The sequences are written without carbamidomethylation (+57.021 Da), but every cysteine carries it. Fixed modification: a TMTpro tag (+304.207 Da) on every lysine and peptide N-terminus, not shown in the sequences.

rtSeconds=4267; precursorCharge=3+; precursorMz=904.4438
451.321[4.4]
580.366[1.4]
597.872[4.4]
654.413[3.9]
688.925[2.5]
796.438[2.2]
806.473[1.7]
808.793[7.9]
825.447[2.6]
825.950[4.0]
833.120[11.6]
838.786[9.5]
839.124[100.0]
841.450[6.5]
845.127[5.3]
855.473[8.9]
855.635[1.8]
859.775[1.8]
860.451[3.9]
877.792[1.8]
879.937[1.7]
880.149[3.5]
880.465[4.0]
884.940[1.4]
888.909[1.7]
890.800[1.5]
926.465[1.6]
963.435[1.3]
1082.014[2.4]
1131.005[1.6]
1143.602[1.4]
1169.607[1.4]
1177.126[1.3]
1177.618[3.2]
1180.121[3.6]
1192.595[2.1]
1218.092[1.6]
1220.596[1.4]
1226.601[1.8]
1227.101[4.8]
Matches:
1. ENTIKLS(ph)NCS(ph)ESEK, highly likely
2. ENTIKLS(ph)NCSES(ph)EK, less likely
The doubt is over which residue is modified.
Formula: C89[13C]21H188N22[15N]6O43P2S; Matched intensity: 11%; Cleavages seen: 6 of 13; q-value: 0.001; Protein: Rab GTPase activator, putative (PF3D7_1467900, Q8IKF8); Protein's organism: Plasmodium falciparum
Identified fragments for the leading candidate: {"y1": 451.321, "y2": 580.366, "b5++": 597.872, "b6++": 654.413, "b7-H3PO4++": 688.925, "y4": 796.438, "y10-H3PO4++": 926.465, "y5": 963.435, "b13-H3PO4++": 1082.014, "b13++": 1131.005}

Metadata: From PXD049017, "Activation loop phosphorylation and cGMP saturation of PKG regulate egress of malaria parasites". Sample source (organism): Plasmodium falciparum 3D7. Experimental condition: strain: 3D7; material: schizonts; treatment: compound 2 for 2 h then washout for 15 min; extract: phosphopeptides (SMOAC TiO2 and Fe-NTA), high pH reversed-phase fraction; tmt mix: PKG-GFP control, pkg T695A and pkg T695E lines (rapamycin treated), 3 biological x 2 technical replicates; fraction: 4. The enzyme used for digestion was trypsin. Fragmentation: CID; instrument: Orbitrap Eclipse.